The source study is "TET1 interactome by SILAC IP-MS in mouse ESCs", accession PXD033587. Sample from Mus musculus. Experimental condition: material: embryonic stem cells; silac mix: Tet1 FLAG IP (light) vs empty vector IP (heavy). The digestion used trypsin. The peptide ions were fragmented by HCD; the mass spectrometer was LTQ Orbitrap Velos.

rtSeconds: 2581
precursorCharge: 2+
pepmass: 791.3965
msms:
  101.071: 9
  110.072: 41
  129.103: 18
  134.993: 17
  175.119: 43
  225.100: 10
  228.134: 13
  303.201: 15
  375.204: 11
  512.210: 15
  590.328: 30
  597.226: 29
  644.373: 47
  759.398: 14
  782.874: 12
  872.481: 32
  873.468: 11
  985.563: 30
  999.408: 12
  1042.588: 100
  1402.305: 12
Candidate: DAESHGLIDEQVLR
Estimated confidence: secure
Modifications: none
Monoisotopic mass: 1580.7794 Da
Intensity explained: 76%
Bonds covered: 7 of 13
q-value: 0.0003
From protein: Dystonin (Dst, Q91ZU6)
Protein's organism: Mus musculus
Residues the ladder does not order: D1-S4, E10-L13
Fragment matches: 101.07 (immonium Q), 110.07 (immonium H), 175.12 (y1), 225.10 (int. SH), 228.13 (int. QV), 590.33 (y10++), 597.23 (b6), 644.37 (y5), 759.40 (y6), 872.48 (y7), 985.56 (y8), 1042.59 (y9)